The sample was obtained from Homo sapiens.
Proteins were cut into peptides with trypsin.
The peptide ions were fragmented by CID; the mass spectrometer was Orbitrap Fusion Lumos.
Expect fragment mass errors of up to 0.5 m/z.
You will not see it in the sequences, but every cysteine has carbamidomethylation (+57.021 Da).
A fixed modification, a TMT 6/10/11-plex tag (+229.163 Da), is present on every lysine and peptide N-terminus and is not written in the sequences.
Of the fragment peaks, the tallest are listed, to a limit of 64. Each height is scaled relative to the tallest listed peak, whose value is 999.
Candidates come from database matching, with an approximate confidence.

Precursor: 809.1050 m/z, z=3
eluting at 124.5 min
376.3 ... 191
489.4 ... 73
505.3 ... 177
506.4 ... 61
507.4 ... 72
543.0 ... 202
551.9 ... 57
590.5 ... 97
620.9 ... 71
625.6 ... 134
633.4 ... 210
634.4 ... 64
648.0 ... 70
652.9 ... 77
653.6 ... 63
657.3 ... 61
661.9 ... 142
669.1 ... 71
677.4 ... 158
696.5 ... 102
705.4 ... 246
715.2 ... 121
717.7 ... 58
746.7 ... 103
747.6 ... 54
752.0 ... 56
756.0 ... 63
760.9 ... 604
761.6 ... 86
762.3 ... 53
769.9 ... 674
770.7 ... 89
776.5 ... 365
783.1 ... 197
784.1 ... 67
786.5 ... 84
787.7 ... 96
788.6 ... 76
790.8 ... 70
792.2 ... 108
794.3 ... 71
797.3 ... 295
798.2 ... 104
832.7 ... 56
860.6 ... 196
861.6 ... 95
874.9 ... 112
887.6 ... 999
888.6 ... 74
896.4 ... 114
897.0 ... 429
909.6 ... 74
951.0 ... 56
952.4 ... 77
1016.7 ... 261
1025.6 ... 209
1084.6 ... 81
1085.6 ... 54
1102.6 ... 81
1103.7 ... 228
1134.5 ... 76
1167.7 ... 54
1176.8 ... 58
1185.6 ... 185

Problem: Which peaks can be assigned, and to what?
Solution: {"376.3": "y1", "489.4": "y2", "590.5": "y3", "677.4": "y4", "887.6": "y6", "1016.7": "y7", "1103.7": "y8", "620.9": "y9^2+", "1084.6": "b7", "1185.6": "b8", "661.9": "b9^2+", "705.4": "b10^2+", "769.9": "b11^2+", "874.9": "b13^2+", "1025.6": "b16^2+", "1167.7": "b8-H2O", "652.9": "b9-H2O^2+", "696.5": "b10-H2O^2+", "760.9": "b11-H2O^2+", "888.6": "y6 isotope", "1085.6": "b7 isotope"}

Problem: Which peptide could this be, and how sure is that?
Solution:
  LETNYSFTHSEPLSTIK | high

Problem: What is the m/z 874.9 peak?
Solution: m/z 874.9 represents b13^2+, namely the first 13 residues (LETNYSFTHSEPL), charge 2+.